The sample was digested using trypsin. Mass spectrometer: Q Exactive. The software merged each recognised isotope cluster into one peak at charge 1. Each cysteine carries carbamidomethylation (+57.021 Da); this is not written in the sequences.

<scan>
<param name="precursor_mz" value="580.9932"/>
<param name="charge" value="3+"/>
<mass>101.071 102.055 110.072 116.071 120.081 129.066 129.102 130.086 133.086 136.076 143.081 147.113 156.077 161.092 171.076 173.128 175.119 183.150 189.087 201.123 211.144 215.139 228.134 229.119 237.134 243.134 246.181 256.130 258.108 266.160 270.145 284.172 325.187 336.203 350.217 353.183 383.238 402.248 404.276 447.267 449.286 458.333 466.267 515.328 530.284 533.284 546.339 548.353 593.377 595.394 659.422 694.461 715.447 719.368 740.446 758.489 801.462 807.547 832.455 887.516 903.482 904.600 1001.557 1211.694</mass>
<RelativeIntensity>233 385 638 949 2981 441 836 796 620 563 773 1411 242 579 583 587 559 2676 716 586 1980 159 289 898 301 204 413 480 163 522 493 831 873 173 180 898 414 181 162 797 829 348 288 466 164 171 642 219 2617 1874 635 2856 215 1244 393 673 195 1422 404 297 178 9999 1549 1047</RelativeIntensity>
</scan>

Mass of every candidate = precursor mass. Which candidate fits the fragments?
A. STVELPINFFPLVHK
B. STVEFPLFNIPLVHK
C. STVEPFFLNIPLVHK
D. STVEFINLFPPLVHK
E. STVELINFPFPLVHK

The peptide is STVELPINFFPLVHK (A).

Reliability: confident, 99%
Marked peaks: 147.113 (y1), 284.172 (y2), 383.238 (y3), 593.377 (y5), 740.446 (y6), 887.516 (y7), 1001.557 (y8), 1211.694 (y10), 189.087 (b2), 530.284 (b5), 129.102 (y1-H2O), 130.086 (y1-NH3), 266.160 (y2-H2O), 171.076 (b2-H2O), 270.145 (b3-H2O), 161.092 (a2), 325.187 (int PIN), 350.217 (int LVH), 102.055 (imm E), 110.072 (imm H), 120.081 (imm F)